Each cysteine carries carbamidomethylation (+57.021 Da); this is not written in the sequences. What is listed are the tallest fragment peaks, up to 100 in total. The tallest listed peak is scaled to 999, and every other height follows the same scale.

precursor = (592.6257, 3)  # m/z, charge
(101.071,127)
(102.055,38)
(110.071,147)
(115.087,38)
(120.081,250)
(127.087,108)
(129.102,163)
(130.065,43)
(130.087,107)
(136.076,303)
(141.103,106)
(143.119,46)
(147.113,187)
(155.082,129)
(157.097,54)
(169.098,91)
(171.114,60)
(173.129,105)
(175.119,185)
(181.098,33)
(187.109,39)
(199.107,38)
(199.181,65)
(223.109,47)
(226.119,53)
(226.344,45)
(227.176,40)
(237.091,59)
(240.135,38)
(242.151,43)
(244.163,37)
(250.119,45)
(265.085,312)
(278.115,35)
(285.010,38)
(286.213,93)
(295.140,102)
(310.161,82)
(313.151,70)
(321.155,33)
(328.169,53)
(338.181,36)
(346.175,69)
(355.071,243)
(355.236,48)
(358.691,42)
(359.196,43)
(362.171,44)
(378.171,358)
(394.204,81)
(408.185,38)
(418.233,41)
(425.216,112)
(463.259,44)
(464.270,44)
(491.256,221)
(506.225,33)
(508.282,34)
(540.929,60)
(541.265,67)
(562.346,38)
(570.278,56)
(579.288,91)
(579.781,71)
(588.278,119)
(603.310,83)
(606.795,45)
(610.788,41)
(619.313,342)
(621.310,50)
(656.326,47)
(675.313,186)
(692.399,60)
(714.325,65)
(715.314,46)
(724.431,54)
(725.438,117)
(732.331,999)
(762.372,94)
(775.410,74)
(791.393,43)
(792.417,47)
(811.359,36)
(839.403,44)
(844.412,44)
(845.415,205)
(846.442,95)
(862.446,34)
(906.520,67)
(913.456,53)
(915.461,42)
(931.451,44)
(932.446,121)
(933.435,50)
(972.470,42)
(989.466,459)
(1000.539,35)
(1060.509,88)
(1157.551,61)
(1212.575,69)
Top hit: TM[Dioxidation]LLQPAGSLGSYSYR [0.90]
Formula: C77H122N20O26S; Calculated monoisotopic mass: 1774.8560 Da; Intensity explained: 56%; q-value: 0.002; Protein match: Prostaglandin-H2 D-isomerase (PTGDS, P41222); Protein positions: 93-108; Species: Homo sapiens; Measured neutral mass: 1774.855 Da
Labelled peaks:
mz,ion
101.071,immonium Q
136.076,immonium Y
141.103,int. PA-CO
143.119,int. LG-CO
169.098,int. PA
171.114,int. LG
175.119,y(1)
199.181,int. LL-CO
226.119,int. QP
227.176,int. LL
237.091,a(2)
242.151,int. LQ
265.085,b(2)
313.151,int. PAGS
321.155,y(2)-NH3
338.181,y(2)
355.236,int. LLQ
378.171,b(3)
408.185,y(3)-NH3
425.216,y(3)
463.259,a(4)
491.256,b(4)
570.278,y(4)-H2O
579.288,y(11)(2+)
588.278,y(4)
619.313,b(5)
675.313,y(5)
714.325,y(6)-H2O
715.314,y(6)-NH3
732.331,y(6)
844.412,b(8)
845.415,y(7)
913.456,b(9)-H2O
931.451,b(9)
932.446,y(8)
989.466,y(9)
1060.509,y(10)
1157.551,y(11)

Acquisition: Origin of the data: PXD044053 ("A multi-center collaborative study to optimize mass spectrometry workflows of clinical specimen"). The sample comes from Homo sapiens. The enzyme used for digestion was trypsin. MS2 fragmentation method: HCD.